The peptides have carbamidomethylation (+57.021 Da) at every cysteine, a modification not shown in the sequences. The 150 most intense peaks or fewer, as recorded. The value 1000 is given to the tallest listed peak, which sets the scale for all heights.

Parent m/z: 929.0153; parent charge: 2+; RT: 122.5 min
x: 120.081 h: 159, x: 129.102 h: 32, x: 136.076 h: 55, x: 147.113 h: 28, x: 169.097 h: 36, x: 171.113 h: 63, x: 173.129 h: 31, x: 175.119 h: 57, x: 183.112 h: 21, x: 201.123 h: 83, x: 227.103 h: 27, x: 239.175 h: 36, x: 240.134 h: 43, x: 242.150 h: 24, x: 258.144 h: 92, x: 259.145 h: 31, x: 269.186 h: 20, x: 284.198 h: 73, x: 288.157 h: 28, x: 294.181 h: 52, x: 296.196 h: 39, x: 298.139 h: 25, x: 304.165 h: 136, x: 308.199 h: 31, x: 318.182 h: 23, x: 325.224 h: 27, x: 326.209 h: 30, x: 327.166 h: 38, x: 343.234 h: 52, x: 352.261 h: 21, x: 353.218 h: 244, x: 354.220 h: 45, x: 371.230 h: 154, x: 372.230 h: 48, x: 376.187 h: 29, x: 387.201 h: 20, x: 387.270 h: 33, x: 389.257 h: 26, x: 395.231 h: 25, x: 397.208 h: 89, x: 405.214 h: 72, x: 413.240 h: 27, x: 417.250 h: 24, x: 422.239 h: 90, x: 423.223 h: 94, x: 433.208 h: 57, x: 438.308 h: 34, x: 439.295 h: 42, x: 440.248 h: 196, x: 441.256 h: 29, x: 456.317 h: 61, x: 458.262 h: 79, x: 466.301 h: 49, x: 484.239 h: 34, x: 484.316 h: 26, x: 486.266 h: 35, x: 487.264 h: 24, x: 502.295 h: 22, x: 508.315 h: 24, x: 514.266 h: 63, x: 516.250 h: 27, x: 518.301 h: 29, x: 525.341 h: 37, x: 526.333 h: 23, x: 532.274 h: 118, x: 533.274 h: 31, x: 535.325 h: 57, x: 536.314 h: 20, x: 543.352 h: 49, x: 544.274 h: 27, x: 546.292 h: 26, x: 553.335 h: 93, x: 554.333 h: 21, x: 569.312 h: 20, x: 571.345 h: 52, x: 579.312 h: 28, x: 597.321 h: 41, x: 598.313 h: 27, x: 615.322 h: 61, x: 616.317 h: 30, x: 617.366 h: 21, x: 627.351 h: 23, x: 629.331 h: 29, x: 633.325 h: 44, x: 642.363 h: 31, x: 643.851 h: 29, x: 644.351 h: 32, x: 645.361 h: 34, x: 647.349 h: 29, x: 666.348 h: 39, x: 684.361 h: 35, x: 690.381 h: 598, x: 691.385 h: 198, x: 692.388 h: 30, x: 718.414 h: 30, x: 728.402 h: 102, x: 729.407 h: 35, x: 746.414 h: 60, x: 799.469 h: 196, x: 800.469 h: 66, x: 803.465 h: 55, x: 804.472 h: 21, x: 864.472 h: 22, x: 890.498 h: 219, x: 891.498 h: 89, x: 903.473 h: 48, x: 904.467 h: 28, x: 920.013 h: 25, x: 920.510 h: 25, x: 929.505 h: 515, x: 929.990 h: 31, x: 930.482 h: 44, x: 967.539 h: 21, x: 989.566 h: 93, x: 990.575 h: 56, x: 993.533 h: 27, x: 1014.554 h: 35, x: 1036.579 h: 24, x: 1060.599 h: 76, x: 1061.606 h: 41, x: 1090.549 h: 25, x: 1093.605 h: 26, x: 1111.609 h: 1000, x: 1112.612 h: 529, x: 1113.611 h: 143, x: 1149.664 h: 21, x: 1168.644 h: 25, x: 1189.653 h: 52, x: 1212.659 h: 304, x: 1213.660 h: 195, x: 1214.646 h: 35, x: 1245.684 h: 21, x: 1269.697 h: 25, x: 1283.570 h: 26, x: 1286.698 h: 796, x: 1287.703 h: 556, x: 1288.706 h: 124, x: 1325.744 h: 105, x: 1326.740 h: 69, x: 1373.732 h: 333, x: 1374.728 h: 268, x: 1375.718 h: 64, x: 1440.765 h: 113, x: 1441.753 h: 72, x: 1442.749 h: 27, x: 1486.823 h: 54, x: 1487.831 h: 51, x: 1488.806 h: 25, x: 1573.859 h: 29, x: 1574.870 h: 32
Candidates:
#1 LGLSLSPEAVSLPGIEFK	probable, 90%
Precursor mass error: -7.2 ppm
Protein's organism: Rhizobium johnstonii
Neutral mass: 1856.016 Da
Order not shown by the fragments: L1-G2, P13-G14
Interpreted peaks: [(1286.698, "y12+"), (690.381, "y6+"), (1287.703, "y12+ isotope"), (1373.732, "y13+"), (1374.728, "y13+ isotope"), (353.218, "b4-H2O+"), (890.498, "y8+"), (691.385, "y6+ isotope"), (120.081, "immonium F"), (371.230, "b4+"), (1288.706, "y12+ 2nd isotope"), (423.223, "y3+"), (553.335, "b6-H2O+"), (989.566, "y9+"), (258.144, "int. GLS"), (891.498, "y8+ isotope"), (397.208, "int. PEAV"), (201.123, "int. LS"), (1060.599, "y10+"), (284.198, "b3+"), (405.214, "y3-H2O+"), (171.113, "b2+"), (456.317, "a5+"), (990.575, "y9+ isotope"), (803.465, "y7+"), (1486.823, "y14+"), (571.345, "b6+"), (1189.653, "y11+"), (343.234, "a4+"), (294.181, "y2+"), (1487.831, "y14+ isotope"), (466.301, "b5-H2O+"), (543.352, "a6+"), (372.230, "b4+ isotope"), (354.220, "b4-H2O+ isotope"), (240.134, "int. GLS-H2O"), (597.321, "int. PEAVSL"), (1061.606, "y10+ isotope"), (484.239, "int. PEAVS"), (1574.870, "y15+ isotope"), (644.351, "y12++ isotope"), (129.102, "y1-H2O+"), (259.145, "int. GLS isotope"), (173.129, "int. LS-CO"), (692.388, "y6+ 2nd isotope"), (643.851, "y12++"), (1573.859, "y15+"), (518.301, "y4-H2O+"), (288.157, "int. SLS"), (147.113, "y1+"), (227.103, "int. PE"), (544.274, "int. PGIEF"), (484.316, "b5+"), (920.510, "parent-H2O++ isotope"), (298.139, "int. PEA"), (920.013, "parent-H2O++"), (967.539, "b10+"), (183.112, "int. LS-H2O"), (804.472, "y7+ isotope"), (536.314, "y4+")]
Probably mixed in: VGFLDLTPSQPTVDVLR (2+), giving y1+ 175.119, b3+ 304.165, y3+ 387.270, b4+ 417.250, y4+ 502.295, b5+ 532.274, b6+ 645.361, y7+ 799.469, y9+ 1014.554, y10+ 1111.609, y11+ 1212.659, y12+ 1325.744, y13+ 1440.765

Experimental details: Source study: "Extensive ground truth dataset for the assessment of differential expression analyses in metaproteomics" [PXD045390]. The enzyme used for digestion was trypsin. Instrument and fragmentation method: Orbitrap Exploris 480, HCD.